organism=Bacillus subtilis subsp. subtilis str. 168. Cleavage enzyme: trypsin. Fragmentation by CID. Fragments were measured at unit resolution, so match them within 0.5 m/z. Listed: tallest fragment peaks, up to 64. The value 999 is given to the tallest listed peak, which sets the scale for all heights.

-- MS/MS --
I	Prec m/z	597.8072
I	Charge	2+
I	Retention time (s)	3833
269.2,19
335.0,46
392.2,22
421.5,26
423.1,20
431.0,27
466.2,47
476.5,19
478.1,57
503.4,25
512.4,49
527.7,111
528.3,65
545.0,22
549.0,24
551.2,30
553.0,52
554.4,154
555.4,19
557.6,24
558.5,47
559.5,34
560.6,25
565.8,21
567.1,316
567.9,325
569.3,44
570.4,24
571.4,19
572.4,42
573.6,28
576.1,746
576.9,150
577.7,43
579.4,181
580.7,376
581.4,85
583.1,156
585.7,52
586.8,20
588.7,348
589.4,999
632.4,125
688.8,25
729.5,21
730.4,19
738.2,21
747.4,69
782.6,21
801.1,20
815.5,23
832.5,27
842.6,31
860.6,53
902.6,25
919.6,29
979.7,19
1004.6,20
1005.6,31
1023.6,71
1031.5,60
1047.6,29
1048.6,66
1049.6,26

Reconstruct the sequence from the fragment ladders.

From precursor m/z 597.8072 and charge 2+, the neutral mass comes to 1193.600 Da.

y ions in order from the C-terminus, measured from water plus a proton (19.018):
y? 632.4: +613.4 = an open gap
y? 747.4: +115.0 = D
y? 860.6: +113.2 = L/I
y? 1023.6: +163.0 = Y
Interval from the last y ion to the full peptide (MH+): 171.0 = possibly G + N

b-ion ladder, read starting at the N-terminus, from a single proton (1.007):
b? 832.5: +831.5 = an open gap
b? 919.6: +87.1 = S
b? 1048.6: +129.0 = E
Mass difference, last b ion to MH+ minus H2O: 128.0 = K/Q

From b 832.5, y 632.4 and the neutral mass: 269.3 = possibly L/I + R

Together the steps give [171.0 Da]YLD[269.3 Da]SE(K/Q), with each open stretch written as its mass. I and L are not distinguished.

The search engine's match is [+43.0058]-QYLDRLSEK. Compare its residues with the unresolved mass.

- [+43.0058]-Q: calculated 171.064, observed 171.0
- RL: calculated 269.185, observed 269.3
Peptide mass: 1193.604 Da (calculated).

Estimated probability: 85%
Annotated peaks: 632.4: y5, 747.4: y6, 860.6: y7, 1023.6: y8, 832.5: b6, 919.6: b7, 1048.6: b8, 729.5: y6-H2O, 1005.6: y8-H2O, 815.5: b6-NH3, 1031.5: b8-NH3, 588.7: p-H2O^2+, 1049.6: b8 isotope